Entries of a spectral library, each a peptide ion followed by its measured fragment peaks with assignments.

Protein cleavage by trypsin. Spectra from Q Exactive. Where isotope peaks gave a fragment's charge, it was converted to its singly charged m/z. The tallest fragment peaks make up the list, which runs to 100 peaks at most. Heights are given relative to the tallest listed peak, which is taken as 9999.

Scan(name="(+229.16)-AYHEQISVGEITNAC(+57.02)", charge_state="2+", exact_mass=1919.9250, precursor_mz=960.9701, mz_array=[133.043, 157.097, 158.092, 159.076, 159.113, 162.022, 175.119, 176.160, 179.048, 186.087, 186.153, 187.071, 187.108, 197.129, 198.087, 211.014, 211.021, 215.139, 216.098, 230.170, 240.098, 244.129, 248.180, 250.085, 270.107, 273.212, 286.139, 287.135, 287.170, 300.155, 301.168, 301.207, 311.171, 347.102, 351.691, 364.128, 373.171, 376.275, 377.157, 383.192, 395.167, 401.203, 415.721, 420.713, 429.217, 430.139, 436.275, 448.149, 463.749, 464.270, 477.255, 511.767, 515.779, 556.308, 573.334, 579.311, 598.816, 601.329, 658.344, 663.338, 702.376, 730.372, 747.399, 830.435, 858.430, 943.519, 971.514, 1023.508, 1040.536, 1058.546, 1129.620, 1139.603, 1157.618, 1197.613, 1214.636, 1343.677, 1364.734], intensity_array=[279, 128, 269, 109, 135, 322, 275, 112, 2192, 202, 156, 327, 127, 235, 146, 161, 199, 380, 653, 1246, 128, 132, 293, 1238, 203, 262, 209, 735, 212, 207, 521, 790, 271, 264, 176, 131, 200, 253, 107, 144, 121, 190, 864, 130, 128, 111, 363, 279, 274, 1299, 143, 213, 148, 392, 589, 167, 201, 1774, 132, 143, 562, 3740, 1379, 662, 9999, 1518, 3271, 411, 6020, 2600, 355, 1540, 203, 127, 1752, 1201, 164], ann=["immonium C(cam)", "internal VG", "internal NA-CO", "internal GE-CO", "internal SV-CO", "", "", "", "y1", "internal NA", "", "internal GE", "internal SV", "internal IT-H2O", "internal TN-H2O", "", "", "internal IT", "internal TN", "tag ion", "", "internal SVG", "", "y2", "", "a1", "internal VGE", "internal TNA", "", "internal GEI", "", "b1", "", "y3-NH3", "", "y3", "internal SVGE", "", "internal HEQ-H2O", "", "internal HEQ", "internal GEIT", "", "", "", "", "a2", "y4-NH3", "", "b2", "", "", "", "", "a3", "b8^2+", "b9-H2O^2+", "b3", "", "b10-H2O^2+", "a4", "b4", "", "a5", "b5", "a6", "b6", "", "b7-H2O", "b7", "a8", "b8-H2O", "b8", "b9-NH3", "b9", "b10", ""])
ID confidence: 99%